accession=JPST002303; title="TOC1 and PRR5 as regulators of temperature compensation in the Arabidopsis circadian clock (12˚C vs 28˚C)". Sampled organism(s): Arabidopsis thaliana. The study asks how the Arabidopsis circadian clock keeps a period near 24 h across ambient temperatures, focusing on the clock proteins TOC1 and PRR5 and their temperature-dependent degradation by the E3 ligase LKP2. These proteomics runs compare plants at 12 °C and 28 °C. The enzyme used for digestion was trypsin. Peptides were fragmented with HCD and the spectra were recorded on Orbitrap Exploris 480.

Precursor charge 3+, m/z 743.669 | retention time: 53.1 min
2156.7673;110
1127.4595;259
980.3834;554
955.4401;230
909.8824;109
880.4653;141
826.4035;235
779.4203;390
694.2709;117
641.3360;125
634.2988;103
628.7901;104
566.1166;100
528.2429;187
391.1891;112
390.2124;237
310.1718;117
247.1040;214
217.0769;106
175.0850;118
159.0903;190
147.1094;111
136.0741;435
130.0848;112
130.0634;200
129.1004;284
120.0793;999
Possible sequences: {"ERVDYSDDFFEGQIHSER": "90%"}
Modified residues: none
Matched intensity: 52%
Measured neutral mass: 2227.985 Da
Explained peaks: 120.0793 imm. F, 136.0741 imm. Y, 391.1891 y3, 528.2429 y4, 641.3360 y5, 826.4035 y7, 955.4401 y8, 980.3834 b8, 1127.4595 b9